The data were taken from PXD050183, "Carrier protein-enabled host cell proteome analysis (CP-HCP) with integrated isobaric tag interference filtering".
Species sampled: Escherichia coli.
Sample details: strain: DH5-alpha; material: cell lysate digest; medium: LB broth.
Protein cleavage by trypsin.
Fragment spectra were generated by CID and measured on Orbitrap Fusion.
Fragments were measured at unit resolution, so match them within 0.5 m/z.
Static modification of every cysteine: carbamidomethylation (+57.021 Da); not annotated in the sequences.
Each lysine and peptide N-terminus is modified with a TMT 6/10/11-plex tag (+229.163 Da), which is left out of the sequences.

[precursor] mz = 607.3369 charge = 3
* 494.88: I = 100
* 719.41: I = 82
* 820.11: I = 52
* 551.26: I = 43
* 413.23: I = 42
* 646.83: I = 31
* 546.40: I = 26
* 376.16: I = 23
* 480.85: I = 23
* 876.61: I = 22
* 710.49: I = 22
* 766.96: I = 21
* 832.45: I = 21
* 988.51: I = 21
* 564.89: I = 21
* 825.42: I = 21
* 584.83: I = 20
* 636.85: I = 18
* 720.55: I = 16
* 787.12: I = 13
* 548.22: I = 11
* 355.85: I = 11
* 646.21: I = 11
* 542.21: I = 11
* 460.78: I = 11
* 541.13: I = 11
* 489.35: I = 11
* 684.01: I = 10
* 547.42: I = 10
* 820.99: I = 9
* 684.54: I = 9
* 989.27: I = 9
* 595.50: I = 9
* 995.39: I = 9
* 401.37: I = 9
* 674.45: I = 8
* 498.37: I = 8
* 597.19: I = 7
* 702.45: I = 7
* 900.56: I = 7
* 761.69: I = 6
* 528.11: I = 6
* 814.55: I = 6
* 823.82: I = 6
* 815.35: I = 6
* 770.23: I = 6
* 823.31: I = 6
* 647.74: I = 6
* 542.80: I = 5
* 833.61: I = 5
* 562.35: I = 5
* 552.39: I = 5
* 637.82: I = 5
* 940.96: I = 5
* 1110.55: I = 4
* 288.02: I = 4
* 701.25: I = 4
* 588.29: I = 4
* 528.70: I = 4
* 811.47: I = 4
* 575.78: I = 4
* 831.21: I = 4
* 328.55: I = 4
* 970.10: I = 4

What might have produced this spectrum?
HTEIDYINGFLLR [99%]

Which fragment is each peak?
mz,ion
355.85,b4^2+
401.37,y3
413.23,b5^2+
494.88,b6^2+
498.37,y8^2+
548.22,y4
551.26,b7^2+
588.29,y5-NH3
597.19,b3
636.85,b9^2+
710.49,b4 or b10^2+
719.41,y6
720.55,y6 iso1
766.96,b11^2+
825.42,b5
832.45,y7
833.61,y7 iso1
988.51,b6
1110.55,y9